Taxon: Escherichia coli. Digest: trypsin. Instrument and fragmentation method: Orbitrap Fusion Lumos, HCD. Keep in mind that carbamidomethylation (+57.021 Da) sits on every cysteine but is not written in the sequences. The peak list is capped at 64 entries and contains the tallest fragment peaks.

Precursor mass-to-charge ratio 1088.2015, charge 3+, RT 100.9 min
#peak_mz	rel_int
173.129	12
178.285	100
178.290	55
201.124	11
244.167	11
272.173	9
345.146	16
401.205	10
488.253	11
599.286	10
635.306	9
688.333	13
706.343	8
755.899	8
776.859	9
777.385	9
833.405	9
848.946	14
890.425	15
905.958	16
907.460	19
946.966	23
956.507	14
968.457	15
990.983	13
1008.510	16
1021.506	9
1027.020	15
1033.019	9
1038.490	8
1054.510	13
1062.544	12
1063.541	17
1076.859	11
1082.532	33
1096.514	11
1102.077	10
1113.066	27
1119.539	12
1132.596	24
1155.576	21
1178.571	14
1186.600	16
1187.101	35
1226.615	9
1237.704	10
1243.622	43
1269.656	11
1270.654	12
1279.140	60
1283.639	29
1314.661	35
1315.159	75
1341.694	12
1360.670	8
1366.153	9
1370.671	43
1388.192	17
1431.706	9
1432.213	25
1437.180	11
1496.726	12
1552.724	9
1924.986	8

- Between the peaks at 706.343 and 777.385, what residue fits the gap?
  The step is 71.042; alanine (A) has residue mass 71.037 and matches it.

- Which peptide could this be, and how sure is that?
  - SLAESFAANFTAELDNAGLAHGTVQWFAAPR (0.99)

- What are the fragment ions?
  a2 173.129
b2 201.124
a3 244.167
y2 272.173
b4 401.205
b6 635.306
b7-H2O 688.333
b7 706.343
y14++ 755.899
b8 777.385
y17++ 905.958
y29+++ 1021.506
y19++ 1027.020
b10 1038.490
y20++ 1062.544
p-NH3+++ 1082.532
y21++ 1113.066
y10 1132.596
y22++ 1186.600
y22++ isotope 1187.101
y23++ 1243.622
y11 1269.656
y11 isotope 1270.654
y24++ 1279.140
y25++ 1314.661
y25++ isotope 1315.159
y26++ 1388.192
y27++ 1431.706
y27++ isotope 1432.213